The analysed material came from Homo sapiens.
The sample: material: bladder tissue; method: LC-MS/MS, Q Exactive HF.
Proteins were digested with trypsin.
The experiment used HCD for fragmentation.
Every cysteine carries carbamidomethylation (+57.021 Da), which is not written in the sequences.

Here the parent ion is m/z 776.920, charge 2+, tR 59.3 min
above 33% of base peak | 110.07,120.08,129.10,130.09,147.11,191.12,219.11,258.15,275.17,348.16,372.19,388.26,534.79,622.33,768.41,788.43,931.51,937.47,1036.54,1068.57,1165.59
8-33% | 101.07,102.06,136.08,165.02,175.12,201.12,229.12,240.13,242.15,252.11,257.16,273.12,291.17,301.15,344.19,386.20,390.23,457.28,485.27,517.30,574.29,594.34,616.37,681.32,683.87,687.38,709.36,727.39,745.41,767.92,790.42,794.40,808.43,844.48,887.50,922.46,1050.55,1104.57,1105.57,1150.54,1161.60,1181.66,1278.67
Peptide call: VSNALHSVEVELQK - 99%
Monoisotopic mass: 1551.8257 Da; Bond coverage: 13 of 13; Protein's organism: Homo sapiens; Precursor neutral mass: 1551.825 Da; Order taken from the database: none
Peak identities: 101.07: immonium Q, 102.06: immonium E, 110.07: immonium H, 129.10: y1-18, 130.09: y1-17, 147.11: y1, 201.12: int(VE-28), 229.12: int(VE), 242.15: int(LQ), 257.16: y2-18, 258.15: y2-17, 273.12: int(SNA), 275.17: y2, 301.15: b3, 344.19: a4, 372.19: b4, 386.20: int(SNAL), 388.26: y3, 457.28: a5, 485.27: b5, 517.30: y4, 534.79: y9^2, 574.29: b11-18^2, 594.34: a6, 616.37: y5, 622.33: b6, 683.87: y12^2, 709.36: b7, 727.39: y13^2, 745.41: y6, 767.92: precursor-18^2, 768.41: precursor-17^2, 790.42: b8-18, 808.43: b8, 844.48: y7, 931.51: y8, 937.47: b9, 1036.54: b10, 1068.57: y9, 1165.59: b11, 1181.66: y10, 1278.67: b12